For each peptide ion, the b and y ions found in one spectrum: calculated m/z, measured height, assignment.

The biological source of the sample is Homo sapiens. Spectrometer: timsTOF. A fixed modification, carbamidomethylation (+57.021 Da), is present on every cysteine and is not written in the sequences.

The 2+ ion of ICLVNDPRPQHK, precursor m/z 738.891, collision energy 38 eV
	pic 274.122 / 61 (b2)
	pic 387.206 / 50 (b3)
	pic 486.274 / 48 (b4)
	pic 600.317 / 31 (b5)
	pic 665.384 / 35 (y5)
	pic 715.344 / 58 (b6)
	pic 762.437 / 100 (y6)
	pic 877.464 / 43 (y7)
	pic 991.507 / 69 (y8)
	pic 1090.575 / 77 (y9)
	pic 1203.659 / 53 (y10)
	pic 1363.690 / 15 (y11)

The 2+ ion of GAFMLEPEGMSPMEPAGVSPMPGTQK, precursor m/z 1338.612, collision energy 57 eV
	pic 407.175 / 45 (b4)
	pic 520.259 / 48 (b5)
	pic 530.293 / 56 (y5)
	pic 649.301 / 17 (b6)
	pic 758.387 / 58 (y7)
	pic 845.419 / 100 (y8)
	pic 875.397 / 56 (b8)
	pic 1063.459 / 17 (b10)
	pic 1150.491 / 46 (b11)
	pic 1169.598 / 36 (y12)
	pic 1526.734 / 30 (y15)

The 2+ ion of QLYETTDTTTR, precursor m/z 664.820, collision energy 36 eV
	pic 242.150 / 8 (b2)
	pic 478.262 / 42 (y4)
	pic 593.289 / 50 (y5)
	pic 635.304 / 84 (b5)
	pic 694.337 / 19 (y6)
	pic 795.384 / 57 (y7)
	pic 924.427 / 39 (y8)
	pic 1087.490 / 100 (y9)
	pic 1200.574 / 13 (y10)

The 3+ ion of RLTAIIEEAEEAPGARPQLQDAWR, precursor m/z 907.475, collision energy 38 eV
	pic 432.235 / 66 (y3)
	pic 499.287 / 37 (b9++)
	pic 555.361 / 42 (b5)
	pic 788.405 / 51 (y6)
	pic 967.010 / 47 (b18++)
	pic 1013.516 / 69 (y8)
	pic 1145.095 / 82 (b21++)
	pic 1226.117 / 100 (y22++)

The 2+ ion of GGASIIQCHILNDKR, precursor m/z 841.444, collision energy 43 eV
	pic 303.214 / 98 (y2)
	pic 386.203 / 53 (b5)
	pic 532.284 / 100 (y4)
	pic 627.346 / 38 (b7)
	pic 645.368 / 18 (y5)
	pic 758.452 / 40 (y6)
	pic 895.511 / 57 (y7)
	pic 924.436 / 54 (b9)
	pic 1037.520 / 61 (b10)
	pic 1055.542 / 61 (y8)
	pic 1150.604 / 51 (b11)
	pic 1183.600 / 29 (y9)
	pic 1296.684 / 56 (y10)
	pic 1379.674 / 89 (b13)
	pic 1507.769 / 17 (b14)